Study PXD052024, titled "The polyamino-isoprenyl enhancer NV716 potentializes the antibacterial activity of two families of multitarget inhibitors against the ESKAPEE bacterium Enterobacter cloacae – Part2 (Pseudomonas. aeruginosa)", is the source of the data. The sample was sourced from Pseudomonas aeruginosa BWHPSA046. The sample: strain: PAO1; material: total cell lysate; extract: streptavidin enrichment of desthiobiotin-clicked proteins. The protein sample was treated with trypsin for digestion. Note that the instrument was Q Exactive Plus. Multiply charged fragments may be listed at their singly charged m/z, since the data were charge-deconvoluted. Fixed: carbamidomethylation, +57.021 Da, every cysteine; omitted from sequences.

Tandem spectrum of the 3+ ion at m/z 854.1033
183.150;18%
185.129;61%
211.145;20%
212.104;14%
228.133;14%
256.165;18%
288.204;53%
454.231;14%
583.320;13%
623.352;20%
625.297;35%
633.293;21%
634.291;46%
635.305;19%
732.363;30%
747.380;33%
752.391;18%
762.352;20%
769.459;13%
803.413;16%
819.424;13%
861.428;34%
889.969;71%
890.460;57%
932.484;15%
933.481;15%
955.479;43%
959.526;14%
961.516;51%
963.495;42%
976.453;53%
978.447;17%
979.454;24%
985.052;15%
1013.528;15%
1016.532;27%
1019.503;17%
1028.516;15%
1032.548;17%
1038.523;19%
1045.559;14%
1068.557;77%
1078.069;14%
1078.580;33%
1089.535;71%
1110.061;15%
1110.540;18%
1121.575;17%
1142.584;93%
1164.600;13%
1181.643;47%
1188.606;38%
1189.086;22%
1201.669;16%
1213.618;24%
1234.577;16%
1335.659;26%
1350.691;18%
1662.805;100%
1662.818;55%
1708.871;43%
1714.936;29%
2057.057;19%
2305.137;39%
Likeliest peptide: IAASYEFPFLAHAPM[Oxidation]EPLDAVVR
Conf.: probable
Mods: oxidation on M15; Formula: C119H178N28O33S; Theoretical neutral mass: 2559.2832 Da; Intensity explained: 34%; Cleavages seen: 9 of 22; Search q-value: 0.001; Measured neutral mass: 2559.288 Da; Residues the ladder does not order: I1-A2, S4-E6, P8-A11, P14-M15, P17-R23
Labelled peaks: 1662.805 is b15 | 1142.584 is y10 | 889.969 is y16++ | 185.129 is b2 | 963.495 is y17++ | 2305.137 is y20 | 1188.606 is y21++ | 861.428 is b8-H2O | 1714.936 is y16-CH4SO | 1213.618 is y11 | 635.305 is b6 | 256.165 is b3 | 1350.691 is y12 | 1121.575 is b10-H2O | 1019.503 is y18-NH3++ | 1028.516 is y9-NH3 | 769.459 is y7